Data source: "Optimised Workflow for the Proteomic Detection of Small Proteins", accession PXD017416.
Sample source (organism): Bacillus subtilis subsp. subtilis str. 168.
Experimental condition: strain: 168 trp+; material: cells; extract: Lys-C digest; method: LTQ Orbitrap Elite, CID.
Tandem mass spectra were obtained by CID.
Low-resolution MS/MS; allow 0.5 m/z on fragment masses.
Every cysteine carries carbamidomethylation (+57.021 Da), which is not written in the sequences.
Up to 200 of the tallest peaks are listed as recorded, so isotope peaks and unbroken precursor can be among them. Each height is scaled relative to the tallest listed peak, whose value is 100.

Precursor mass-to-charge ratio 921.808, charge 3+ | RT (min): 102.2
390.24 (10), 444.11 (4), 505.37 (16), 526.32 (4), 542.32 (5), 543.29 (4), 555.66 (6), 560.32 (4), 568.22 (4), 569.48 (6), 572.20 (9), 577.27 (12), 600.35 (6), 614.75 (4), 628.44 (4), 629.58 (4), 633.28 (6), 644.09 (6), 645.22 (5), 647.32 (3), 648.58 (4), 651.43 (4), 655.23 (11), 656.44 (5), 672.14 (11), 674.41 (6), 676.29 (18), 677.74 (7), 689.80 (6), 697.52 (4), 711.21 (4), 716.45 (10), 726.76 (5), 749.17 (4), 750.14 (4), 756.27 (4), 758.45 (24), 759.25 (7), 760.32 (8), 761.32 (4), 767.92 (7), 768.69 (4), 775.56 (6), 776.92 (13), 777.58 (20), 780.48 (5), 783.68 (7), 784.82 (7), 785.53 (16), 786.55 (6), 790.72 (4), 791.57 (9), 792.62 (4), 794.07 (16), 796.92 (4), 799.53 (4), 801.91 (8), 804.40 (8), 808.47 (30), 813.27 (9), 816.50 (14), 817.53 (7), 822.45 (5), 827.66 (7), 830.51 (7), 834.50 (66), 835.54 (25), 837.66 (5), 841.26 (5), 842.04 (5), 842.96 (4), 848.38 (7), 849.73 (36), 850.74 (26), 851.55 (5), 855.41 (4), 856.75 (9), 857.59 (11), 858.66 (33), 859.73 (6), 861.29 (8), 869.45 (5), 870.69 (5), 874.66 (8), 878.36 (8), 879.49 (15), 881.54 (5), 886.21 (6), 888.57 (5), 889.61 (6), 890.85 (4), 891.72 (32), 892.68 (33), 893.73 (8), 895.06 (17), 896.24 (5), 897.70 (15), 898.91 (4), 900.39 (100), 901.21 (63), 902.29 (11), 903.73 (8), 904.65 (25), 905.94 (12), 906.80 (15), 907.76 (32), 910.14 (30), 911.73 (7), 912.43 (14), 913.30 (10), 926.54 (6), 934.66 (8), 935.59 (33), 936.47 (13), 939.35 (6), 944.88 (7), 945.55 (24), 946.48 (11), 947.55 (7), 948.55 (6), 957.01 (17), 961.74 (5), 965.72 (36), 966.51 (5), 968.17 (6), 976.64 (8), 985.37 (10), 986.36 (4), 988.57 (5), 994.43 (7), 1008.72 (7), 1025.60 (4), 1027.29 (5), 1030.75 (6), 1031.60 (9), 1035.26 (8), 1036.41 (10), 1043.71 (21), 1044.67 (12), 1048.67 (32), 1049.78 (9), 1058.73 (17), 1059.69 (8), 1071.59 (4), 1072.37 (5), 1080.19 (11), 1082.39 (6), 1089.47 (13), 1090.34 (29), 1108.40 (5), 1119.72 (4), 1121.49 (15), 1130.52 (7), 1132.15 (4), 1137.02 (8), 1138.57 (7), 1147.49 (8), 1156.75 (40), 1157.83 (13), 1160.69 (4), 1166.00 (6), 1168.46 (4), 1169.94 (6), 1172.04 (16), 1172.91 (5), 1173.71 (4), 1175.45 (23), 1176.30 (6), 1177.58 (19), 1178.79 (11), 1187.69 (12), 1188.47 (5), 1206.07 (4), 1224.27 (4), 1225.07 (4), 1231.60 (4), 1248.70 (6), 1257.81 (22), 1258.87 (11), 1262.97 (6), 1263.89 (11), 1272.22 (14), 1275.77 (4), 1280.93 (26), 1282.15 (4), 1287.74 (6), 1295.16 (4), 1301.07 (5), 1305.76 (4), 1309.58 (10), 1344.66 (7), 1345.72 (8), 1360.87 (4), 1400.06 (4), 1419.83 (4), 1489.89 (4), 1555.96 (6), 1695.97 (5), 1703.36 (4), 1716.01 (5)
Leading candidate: AVIERFNNVLTSNGAEITGTK(+43.01)DWGK
Reliability: high, 90%
Monoisotopic mass: 2762.3988 Da; Matched intensity: 29%; Backbone bonds with an ion: 18 of 24; Measured neutral mass: 2762.402 Da
Assignments: 390.24 (y3), 505.37 (y4), 777.58 (y6), 834.50 (y7), 935.59 (y8), 1048.67 (y9), 1177.58 (y10), 1248.70 (y11), 1305.76 (y12), 1419.83 (y13), 861.29 (y16(2+)), 569.48 (b5), 716.45 (b6), 830.51 (b7), 1043.71 (b9), 1156.75 (b10), 1257.81 (b11), 758.45 (b14(2+)), 794.07 (b15(2+)), 1716.01 (b16), 858.66 (b16(2+)), 965.72 (b18(2+)), 1187.69 (b22(2+)), 1280.93 (b23(2+)), 1309.58 (b24(2+)), 816.50 (y7-18), 1031.60 (y9-17), 849.73 (b16-18(2+)), 835.54 (y7+i), 936.47 (y8+i), 1049.78 (y9+i), 1157.83 (b10+i), 1258.87 (b11+i)